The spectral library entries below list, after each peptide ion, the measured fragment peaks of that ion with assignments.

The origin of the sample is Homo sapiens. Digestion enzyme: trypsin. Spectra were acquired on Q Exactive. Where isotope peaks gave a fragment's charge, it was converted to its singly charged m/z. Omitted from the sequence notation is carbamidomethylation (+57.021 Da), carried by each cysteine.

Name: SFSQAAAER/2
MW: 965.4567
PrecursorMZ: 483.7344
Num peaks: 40
101.071 74 imm(Q)
102.055 96 imm(E)
105.066 80
110.072 140
120.081 244 imm(F)
129.066 49
129.103 301
130.087 111
131.082 66
136.076 120
143.082 123 internal-AA
147.113 151
159.077 59
159.113 146
162.092 63
173.129 69
175.119 302 y1
181.061 65
187.108 76
201.124 85
207.113 999 a2
216.098 117 internal-SQ
235.107 194 b2
244.166 48
272.172 243
287.135 76 y2-NH3
375.202 75 y3
446.236 211 y4
517.273 409 y5
533.294 46
586.282 56
627.322 56 y6-H2O
628.305 76 y6-NH3
645.333 138 y6
672.348 53
679.318 58
732.364 568 y7
908.375 53
930.357 244
967.502 68
Confidence in the match: confident, 99%